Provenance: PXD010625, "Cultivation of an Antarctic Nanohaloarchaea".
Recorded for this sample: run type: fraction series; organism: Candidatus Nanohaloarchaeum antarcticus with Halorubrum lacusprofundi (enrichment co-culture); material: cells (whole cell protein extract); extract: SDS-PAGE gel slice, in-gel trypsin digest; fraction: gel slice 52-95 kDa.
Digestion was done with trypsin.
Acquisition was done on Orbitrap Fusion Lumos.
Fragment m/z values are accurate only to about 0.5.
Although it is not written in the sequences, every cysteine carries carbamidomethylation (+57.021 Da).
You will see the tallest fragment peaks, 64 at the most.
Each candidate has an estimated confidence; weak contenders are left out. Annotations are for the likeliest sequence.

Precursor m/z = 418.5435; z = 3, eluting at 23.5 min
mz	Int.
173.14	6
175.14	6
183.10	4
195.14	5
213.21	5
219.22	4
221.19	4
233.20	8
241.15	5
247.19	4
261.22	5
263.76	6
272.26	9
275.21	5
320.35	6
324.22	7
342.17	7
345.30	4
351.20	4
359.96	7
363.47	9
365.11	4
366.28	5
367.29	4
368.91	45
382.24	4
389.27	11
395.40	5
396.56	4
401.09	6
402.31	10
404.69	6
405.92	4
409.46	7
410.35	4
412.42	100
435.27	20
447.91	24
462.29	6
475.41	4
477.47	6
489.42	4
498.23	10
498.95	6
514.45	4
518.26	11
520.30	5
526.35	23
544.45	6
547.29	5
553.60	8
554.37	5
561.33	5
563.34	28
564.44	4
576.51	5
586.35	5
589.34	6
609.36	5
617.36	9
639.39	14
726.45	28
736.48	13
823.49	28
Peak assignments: {"y1+": 175.14, "y2+": 272.26, "y3+": 435.27, "y4+": 563.34, "y5+": 726.45, "y6+": 823.49, "y6++": 412.42, "y7++": 447.91, "y8++": 498.23, "b2-H2O+": 241.15, "b3-H2O+": 342.17, "y4+ 13C": 564.44}
Putative IDs: {"EETAPYKYPR": "99%"}
Elemental formula: C57H84N14O18
Precursor error: -0.1 ppm
Matched intensity: 43%
Bond coverage: 8 of 9
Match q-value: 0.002
Order taken from the database: none